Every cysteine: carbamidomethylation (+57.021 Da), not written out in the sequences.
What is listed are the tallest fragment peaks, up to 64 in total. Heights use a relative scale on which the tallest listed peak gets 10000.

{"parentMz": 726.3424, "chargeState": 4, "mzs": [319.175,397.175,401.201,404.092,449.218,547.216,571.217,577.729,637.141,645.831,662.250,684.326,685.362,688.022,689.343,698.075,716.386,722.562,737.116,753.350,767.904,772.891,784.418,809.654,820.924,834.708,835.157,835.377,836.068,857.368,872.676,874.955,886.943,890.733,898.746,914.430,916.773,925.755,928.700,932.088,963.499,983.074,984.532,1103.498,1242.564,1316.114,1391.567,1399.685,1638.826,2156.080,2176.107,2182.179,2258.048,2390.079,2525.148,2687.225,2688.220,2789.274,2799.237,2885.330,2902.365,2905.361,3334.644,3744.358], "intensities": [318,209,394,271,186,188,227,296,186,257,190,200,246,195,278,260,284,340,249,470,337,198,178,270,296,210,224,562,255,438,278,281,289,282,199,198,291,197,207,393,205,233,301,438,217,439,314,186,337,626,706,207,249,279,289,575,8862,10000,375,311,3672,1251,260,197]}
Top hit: ITGEIMHALKMTWHVHCFTCAACK
Match confidence: very likely, 90%
Formula: C126H196N36O33S5 | Theoretical neutral mass: 2901.3369 Da | Error: +1.2 ppm | Explained intensity: 64% | Bonds covered: 9 of 23 | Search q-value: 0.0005 | From protein: PDZ and LIM domain protein 7 (PDLIM7, Q9NR12) | Protein's organism: Homo sapiens
Explained peaks: 401.201 = b4+, 449.218 = y4+, 577.729 = y9++, 698.075 = y23++++, 753.350 = y18+++, 834.708 = y20+++, 857.368 = y7+, 874.955 = b15++, 1242.564 = y20-H2O++, 1316.114 = y21++, 2258.048 = y18+, 2525.148 = b21+, 2688.220 = y22+, 2789.274 = y23+, 2902.365 = p+

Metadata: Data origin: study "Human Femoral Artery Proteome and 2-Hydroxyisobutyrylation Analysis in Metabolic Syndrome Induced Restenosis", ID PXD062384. The sample was sourced from Homo sapiens. Protein digestion was performed with trypsin. Instrument used: timsTOF Pro. The software merged each recognised isotope cluster into one peak at charge 1.